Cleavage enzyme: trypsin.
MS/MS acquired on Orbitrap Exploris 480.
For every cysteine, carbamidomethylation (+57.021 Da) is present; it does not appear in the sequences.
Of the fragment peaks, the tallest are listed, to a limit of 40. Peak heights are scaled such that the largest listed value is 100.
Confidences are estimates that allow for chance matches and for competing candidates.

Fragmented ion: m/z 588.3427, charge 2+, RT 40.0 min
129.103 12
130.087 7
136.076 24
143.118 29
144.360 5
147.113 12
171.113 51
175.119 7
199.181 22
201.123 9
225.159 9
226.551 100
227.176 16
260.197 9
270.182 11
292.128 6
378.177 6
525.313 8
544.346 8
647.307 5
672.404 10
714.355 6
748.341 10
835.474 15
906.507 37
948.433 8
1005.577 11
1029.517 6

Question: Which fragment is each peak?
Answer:
b2: 171.113
y8: 906.507
a2: 143.118
imm(Y): 136.076
y7: 835.474
y1: 147.113
y1-H2O: 129.103
b3: 270.182
y9: 1005.577
y6: 672.404
y2: 260.197
y5: 544.346
y1-NH3: 130.087
int YQ: 292.128

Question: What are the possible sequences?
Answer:
#1 VAVAYQNAVIK [0.99]

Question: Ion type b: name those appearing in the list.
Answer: b2 and b3.

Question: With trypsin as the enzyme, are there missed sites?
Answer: No missed sites.

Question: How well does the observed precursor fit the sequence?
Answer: The computed m/z is 588.3428; the error is therefore -0.1 ppm.